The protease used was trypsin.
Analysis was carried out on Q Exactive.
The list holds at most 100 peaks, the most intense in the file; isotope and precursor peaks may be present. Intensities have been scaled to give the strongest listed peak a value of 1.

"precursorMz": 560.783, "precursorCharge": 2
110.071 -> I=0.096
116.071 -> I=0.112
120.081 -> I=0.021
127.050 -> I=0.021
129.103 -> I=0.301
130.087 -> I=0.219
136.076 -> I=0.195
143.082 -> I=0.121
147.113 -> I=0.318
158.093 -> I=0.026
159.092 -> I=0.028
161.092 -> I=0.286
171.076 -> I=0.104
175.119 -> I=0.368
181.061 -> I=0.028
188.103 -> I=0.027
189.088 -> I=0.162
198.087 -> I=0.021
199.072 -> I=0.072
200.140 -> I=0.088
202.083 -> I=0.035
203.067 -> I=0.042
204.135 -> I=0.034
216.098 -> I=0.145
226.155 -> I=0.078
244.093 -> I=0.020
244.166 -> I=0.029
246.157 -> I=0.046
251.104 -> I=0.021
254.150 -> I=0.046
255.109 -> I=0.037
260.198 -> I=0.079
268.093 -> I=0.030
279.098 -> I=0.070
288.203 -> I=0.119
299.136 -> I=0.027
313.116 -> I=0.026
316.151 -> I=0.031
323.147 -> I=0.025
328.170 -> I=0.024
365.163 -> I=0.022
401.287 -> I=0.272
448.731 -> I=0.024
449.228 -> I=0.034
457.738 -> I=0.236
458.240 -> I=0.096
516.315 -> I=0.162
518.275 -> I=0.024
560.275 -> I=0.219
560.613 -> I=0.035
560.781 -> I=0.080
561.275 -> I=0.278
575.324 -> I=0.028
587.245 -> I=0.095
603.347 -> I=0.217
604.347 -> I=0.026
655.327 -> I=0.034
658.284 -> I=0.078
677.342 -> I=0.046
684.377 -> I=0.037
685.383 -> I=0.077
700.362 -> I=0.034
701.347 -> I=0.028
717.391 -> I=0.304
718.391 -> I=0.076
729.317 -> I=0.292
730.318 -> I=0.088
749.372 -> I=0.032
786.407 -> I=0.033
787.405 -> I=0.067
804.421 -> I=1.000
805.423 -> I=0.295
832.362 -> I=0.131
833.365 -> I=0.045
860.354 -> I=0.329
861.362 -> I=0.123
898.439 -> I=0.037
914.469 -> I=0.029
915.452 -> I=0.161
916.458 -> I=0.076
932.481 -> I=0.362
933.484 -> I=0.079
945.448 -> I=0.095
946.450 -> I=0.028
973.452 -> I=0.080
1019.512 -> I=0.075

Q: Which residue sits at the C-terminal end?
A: Arginine, i.e. R.

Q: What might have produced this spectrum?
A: TSQSNSDLIR, probability 99%

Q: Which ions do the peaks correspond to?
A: 158.093 y1-NH3, 161.092 a2, 171.076 b2-H2O, 175.119 y1, 188.103 internal SQ-CO, 189.088 b2, 198.087 internal SQ-H2O, 202.083 internal SN, 203.067 internal SD, 216.098 internal SQ, 288.203 y2, 299.136 b3-H2O, 316.151 internal SDL, 401.287 y3, 457.738 y8-H2O++, 458.240 y8-H2O++ isotope, 516.315 y4, 560.781 precursor++, 587.245 b6-H2O, 603.347 y5, 604.347 y5 isotope, 700.362 y6-NH3, 717.391 y6, 718.391 y6 isotope, 786.407 y7-H2O, 804.421 y7, 805.423 y7 isotope, 914.469 y8-H2O, 915.452 y8-NH3, 916.458 y8-NH3 isotope, 932.481 y8, 933.484 y8 isotope, 1019.512 y9